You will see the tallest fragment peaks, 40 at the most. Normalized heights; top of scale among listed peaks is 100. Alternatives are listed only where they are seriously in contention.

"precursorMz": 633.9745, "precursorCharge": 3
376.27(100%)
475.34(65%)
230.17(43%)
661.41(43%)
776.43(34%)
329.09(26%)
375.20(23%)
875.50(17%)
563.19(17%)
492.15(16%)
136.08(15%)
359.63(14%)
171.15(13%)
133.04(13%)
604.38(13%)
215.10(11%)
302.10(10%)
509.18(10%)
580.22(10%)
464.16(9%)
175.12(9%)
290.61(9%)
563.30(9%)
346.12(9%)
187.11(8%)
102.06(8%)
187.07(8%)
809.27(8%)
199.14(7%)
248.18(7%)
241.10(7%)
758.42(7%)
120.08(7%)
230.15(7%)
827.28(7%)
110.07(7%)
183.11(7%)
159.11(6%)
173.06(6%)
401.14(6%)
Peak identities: 376.27 y(1) | 475.34 y(2) | 604.38 y(3) | 661.41 y(4) | 776.43 y(5) | 875.50 y(6) | 346.12 b(3) | 509.18 b(4) | 580.22 b(5) | 827.28 b(7) | 758.42 y(5)-H2O | 329.09 b(3)-NH3 | 492.15 b(4)-NH3 | 563.19 b(5)-NH3 | 809.27 b(7)-H2O | 159.11 int SV-CO | 171.15 int VV-CO | 173.06 int DG | 187.07 int GE | 187.11 int SV | 199.14 int VV | 215.10 int VD | 302.10 int DGE | 102.06 immonium E | 133.04 immonium C(cam) | 136.08 immonium Y | 230.17 tag ion
ID: QGC[Carbamidomethyl]YAC[Carbamidomethyl]SVVVDGEVK[TMT6plex] - confident, 99%
Modified residues: carbamidomethylation on C3, carbamidomethylation on C6 and a TMT 6/10/11-plex tag on K15; Molecular formula: C77[13C]4H131N20[15N]O27S2; Calculated mass: 1898.9069 Da; Precursor mass error: -2.8 ppm; Cleavages seen: 10 of 14; Source protein: Phosphatidylinositol 3-kinase regulatory subunit alpha (Pik3r1, P26450); Organism: Mus musculus; Order not shown by the fragments: Q1-C3, C6-S7

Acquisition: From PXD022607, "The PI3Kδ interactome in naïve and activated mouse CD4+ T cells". Sample species: Mus musculus. Sample conditions: material: CD4+ T cell blasts; extract: streptavidin affinity purification; mixed: p110δ-AviTag vs control pull-down, unstimulated vs TCR-stimulated. For digestion, trypsin was used. Run on Q Exactive Plus, fragmented with HCD.